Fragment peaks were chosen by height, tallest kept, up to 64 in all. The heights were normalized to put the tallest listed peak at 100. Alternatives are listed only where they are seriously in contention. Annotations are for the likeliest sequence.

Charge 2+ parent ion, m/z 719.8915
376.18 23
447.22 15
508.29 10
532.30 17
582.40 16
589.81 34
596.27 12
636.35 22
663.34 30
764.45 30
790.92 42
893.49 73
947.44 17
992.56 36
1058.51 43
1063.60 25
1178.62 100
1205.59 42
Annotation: 508.29 [y(4)]; 636.35 [y(5) +Q]; 764.45 [y(6) +K]; 893.49 [y(7) +E]; 992.56 [y(8) +V]; 1063.60 [y(9) +A]; 532.30 [y(9)^2]; 1178.62 [y(10) +D]; 589.81 [y(10)^2]; 663.34 [y(11)^2 +F]; 376.18 [b(3) +LFD]; 447.22 [b(4) +A]
Shortlist:
- LFDAVEKQYGIR (near certain, 99%)
Mods: none; Mass error: +4.7 ppm; Explained intensity: 71%; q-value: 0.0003; Neutral mass: 1437.768 Da; Residues the ladder does not order: Y9-R12

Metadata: In terms of species, the sample is from Arabidopsis thaliana. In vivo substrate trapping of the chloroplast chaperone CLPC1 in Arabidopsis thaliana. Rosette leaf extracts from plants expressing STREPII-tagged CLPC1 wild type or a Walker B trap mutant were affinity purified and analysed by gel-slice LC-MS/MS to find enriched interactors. Experimental condition: material: rosette leaf, StrepTactin affinity eluate. Enzymatic digestion was performed using trypsin. Mass spectrometer used: Q Exactive.